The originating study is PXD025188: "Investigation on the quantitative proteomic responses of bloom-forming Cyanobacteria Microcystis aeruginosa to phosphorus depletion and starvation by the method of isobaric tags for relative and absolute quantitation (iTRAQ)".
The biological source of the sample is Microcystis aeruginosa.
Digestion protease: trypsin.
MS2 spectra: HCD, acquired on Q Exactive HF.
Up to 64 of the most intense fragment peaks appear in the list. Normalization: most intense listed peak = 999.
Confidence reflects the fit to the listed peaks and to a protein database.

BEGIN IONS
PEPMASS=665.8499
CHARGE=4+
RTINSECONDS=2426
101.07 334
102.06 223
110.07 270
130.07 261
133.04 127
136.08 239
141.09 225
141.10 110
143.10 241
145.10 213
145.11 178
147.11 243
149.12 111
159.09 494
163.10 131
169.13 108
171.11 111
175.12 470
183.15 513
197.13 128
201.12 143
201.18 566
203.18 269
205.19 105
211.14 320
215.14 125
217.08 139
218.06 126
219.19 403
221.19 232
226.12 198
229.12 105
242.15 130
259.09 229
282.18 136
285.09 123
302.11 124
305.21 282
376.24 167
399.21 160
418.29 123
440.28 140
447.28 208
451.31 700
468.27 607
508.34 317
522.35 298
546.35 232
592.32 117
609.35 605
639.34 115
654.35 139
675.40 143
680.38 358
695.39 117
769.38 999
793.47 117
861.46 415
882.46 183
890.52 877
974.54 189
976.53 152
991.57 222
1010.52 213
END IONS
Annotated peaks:
175.12 → y1 +R
399.21 → y3 +SH
609.35 → y5 +PI
680.38 → y6 +A
793.47 → y7 +I
890.52 → y8 +P
991.57 → y9 +T
468.27 → b1 +(+304.21)-Y
654.35 → b2 +W
769.38 → b3 +D
882.46 → b4 +L
1010.52 → b5 +Q
592.32 → y5-NH3
974.54 → y9-NH3
440.28 → a1
282.18 → internal PIA
101.07 → imm Q
110.07 → imm H
133.04 → imm C(cam)
136.08 → imm Y
159.09 → imm W
Putative IDs:
  (+304.21)-YWDLQLGC(+57.02)DTLTPIAPISHR: 0.99
Modifications: an iTRAQ 8-plex tag on the N-terminus and carbamidomethylation on C8
Calculated monoisotopic mass: 2659.3735 Da
Explained intensity: 43%
Bonds covered: 12 of 19
Protein: Sulfolipid biosynthesis protein (MAE_49250, B0JW04)
Position in protein: 37-56
Protein's organism: Microcystis aeruginosa
Precursor neutral mass: 2659.370 Da
Order not shown by the fragments: L6-L11, P16-I17, S18-H19